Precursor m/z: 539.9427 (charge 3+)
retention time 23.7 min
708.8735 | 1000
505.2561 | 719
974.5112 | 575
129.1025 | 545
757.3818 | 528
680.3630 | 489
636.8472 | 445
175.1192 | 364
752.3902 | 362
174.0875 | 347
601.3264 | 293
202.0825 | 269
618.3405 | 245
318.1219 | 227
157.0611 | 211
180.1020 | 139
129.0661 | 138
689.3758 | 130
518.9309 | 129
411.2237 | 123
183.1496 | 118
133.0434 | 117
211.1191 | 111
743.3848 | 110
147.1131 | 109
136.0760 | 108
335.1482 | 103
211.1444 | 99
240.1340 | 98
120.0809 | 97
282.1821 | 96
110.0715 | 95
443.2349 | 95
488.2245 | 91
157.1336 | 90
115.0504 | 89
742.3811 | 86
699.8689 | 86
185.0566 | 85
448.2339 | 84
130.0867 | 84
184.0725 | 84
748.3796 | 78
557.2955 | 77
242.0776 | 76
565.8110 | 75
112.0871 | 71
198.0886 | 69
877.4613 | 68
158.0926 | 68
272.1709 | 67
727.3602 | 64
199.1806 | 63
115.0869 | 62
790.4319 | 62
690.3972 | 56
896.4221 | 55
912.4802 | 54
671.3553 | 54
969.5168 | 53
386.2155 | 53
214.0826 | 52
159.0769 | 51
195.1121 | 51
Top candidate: NSGSAARPSTAIGLC(cam)R (very high)
Mods: carbamidomethylation on C15 | Formula: C64H112N24O23S | Theoretical neutral mass: 1616.8053 Da | Precursor error: +0.6 ppm | Explained intensity: 63% | Observed mass: 1616.806 Da
Peak annotations: 175.1192 (y1), 335.1482 (y2), 448.2339 (y3), 505.2561 (y4), 618.3405 (y5), 689.3758 (y6), 790.4319 (y7), 877.4613 (y8), 974.5112 (y9), 565.8110 (y10++), 601.3264 (y11++), 636.8472 (y12++), 680.3630 (y13++), 708.8735 (y14++), 752.3902 (y15++), 202.0825 (b2), 158.0926 (y1-NH3), 318.1219 (y2-NH3), 488.2245 (y4-NH3), 671.3553 (y13-H2O++), 699.8689 (y14-H2O++), 743.3848 (y15-H2O++), 184.0725 (b2-H2O), 185.0566 (b2-NH3), 242.0776 (b3-NH3), 174.0875 (a2), 159.0769 (int. SA), 386.2155 (int. SAAR), 112.0871 (Imm-R-NH3), 133.0434 (Imm-C(cam))

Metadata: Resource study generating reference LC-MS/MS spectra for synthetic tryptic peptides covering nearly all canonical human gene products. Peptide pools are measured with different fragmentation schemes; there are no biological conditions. Conditions of this sample: run type: standard. Fragmentation method: HCD. The peptides are synthetic standards.